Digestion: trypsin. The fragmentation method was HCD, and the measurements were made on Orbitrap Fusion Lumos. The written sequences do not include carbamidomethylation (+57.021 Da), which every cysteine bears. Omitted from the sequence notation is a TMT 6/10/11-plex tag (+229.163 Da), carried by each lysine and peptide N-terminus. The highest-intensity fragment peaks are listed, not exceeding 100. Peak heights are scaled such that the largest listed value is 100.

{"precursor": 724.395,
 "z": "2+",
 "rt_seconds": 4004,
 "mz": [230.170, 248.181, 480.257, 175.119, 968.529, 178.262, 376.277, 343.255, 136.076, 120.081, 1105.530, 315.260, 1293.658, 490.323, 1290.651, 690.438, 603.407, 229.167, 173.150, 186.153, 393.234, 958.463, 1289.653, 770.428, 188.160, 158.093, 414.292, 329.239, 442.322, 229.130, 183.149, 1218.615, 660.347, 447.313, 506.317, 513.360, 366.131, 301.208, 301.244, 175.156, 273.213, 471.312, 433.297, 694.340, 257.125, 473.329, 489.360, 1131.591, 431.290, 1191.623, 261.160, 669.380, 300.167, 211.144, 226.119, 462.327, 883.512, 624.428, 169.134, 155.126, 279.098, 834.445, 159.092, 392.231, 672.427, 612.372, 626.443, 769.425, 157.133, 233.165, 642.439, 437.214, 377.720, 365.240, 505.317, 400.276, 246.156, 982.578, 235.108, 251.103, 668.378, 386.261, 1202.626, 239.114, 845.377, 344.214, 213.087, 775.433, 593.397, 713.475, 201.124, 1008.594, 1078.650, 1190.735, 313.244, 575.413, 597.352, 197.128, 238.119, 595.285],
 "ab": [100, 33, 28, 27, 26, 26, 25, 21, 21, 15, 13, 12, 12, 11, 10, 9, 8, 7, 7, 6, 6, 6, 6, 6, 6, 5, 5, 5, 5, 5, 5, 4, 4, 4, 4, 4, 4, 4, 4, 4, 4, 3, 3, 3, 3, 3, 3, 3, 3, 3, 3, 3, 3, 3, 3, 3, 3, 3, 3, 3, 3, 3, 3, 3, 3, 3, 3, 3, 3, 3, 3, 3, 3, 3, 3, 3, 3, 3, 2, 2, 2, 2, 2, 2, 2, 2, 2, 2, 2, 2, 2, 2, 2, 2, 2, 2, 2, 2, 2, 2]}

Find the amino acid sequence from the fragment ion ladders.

Precursor record: m/z 724.395 | charge 2+ | neutral mass 1446.775 Da.

y series, read from the C-terminus, beginning at water plus a proton (19.018):
y1 175.119: +156.101 = R
y2 246.156: +71.037 = A
y4 480.257: +234.101 = perhaps A + Y, or F + S, or H + P (order unknown)
y5 595.285: +115.028 = D
y7 845.377: +250.092 = perhaps S + Y (order unknown)
y8 958.463: +113.086 = L/I
y9 1105.530: +147.067 = F
Mass difference, last y ion to MH+: 342.25 = L/I with the terminal +229.16

With a proton (1.007) as the starting point, the b ladder from the N-terminus reads:
b1 343.255: +342.248 = L/I with the terminal +229.16
b2 490.323: +147.068 = F
b3 603.407: +113.084 = L/I
b4 690.438: +87.031 = S
b6 968.529: +278.091 = perhaps D + Y, or F + M, or M + M(+15.99) (order unknown)
b7 1131.591: +163.062 = Y
b8 1202.626: +71.035 = A
Spacing between the final b ion and MH+ minus water: 227.15 = perhaps A + R, or L/I + N, or Q + V (order unknown)

Given the precursor mass, the b ion at 690.438 and the y ion at 595.285 break bonds that are 163.07 apart: Y

The matched sequence, LFLSYDYAAR, has a theoretical mass of 1446.771 Da. Note that the steps do not separate L from I.

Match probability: 99%
Peaks accounted for: 230.170 (intact tag) | 480.257 (y4) | 175.119 (y1) | 968.529 (b6) | 343.255 (b1) | 136.076 (immonium Y) | 120.081 (immonium F) | 1105.530 (y9) | 315.260 (a1) | 490.323 (b2) | 690.438 (b4) | 603.407 (b3) | 958.463 (y8) | 158.093 (y1-NH3) | 229.130 (y2-NH3) | 366.131 (int(SYD)) | 1131.591 (b7) | 300.167 (y3-NH3) | 462.327 (a2) | 672.427 (b4-H2O) | 246.156 (y2) | 1202.626 (b8) | 845.377 (y7) | 575.413 (a3) | 595.285 (y5)
Likely also present: YLYTLVITDKEK, charge 3, m/z 725.11; its peaks: 376.277 (y1) | 505.317 (y2) | 506.317 (b2) | 669.380 (b3) | 770.428 (b4) | 883.512 (b5) | 982.578 (b6) | 1078.650 (y5)